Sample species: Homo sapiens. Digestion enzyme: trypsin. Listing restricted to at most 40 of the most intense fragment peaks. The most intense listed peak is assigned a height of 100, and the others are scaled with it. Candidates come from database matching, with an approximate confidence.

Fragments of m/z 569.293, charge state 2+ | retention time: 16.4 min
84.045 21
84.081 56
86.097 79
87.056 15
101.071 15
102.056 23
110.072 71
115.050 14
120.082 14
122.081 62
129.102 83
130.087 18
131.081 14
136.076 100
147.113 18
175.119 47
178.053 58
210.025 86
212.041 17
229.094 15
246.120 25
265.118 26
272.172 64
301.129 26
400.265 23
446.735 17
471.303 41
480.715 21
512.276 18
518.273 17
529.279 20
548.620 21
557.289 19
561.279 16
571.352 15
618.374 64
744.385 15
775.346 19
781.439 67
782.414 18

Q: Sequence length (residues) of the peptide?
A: It has 11 residues.

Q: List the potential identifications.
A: GGGGQYFAKPR [very high, 99%]

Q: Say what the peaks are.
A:
| m/z | ion |
|---|---|
| 136.076 | imm Y |
| 781.439 | y6+ |
| 272.172 | y2+ |
| 618.374 | y5+ |
| 84.081 | imm K-NH3 |
| 175.119 | y1+ |
| 471.303 | y4+ |
| 400.265 | y3+ |
| 84.045 | imm Q-NH3 |
| 512.276 | y9++ |
| 446.735 | y7-NH3++ |
| 101.071 | imm Q |
| 229.094 | b4+ |
| 87.056 | a2+ |
| 115.050 | b2+ |
| 120.082 | imm F |

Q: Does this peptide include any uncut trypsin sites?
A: No.

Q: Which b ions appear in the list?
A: b2 and b4.

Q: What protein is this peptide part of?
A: Heterogeneous nuclear ribonucleoprotein A1 (HNRNPA1, P09651), residues 342 to 352; it is shared, with other genes numbering 1.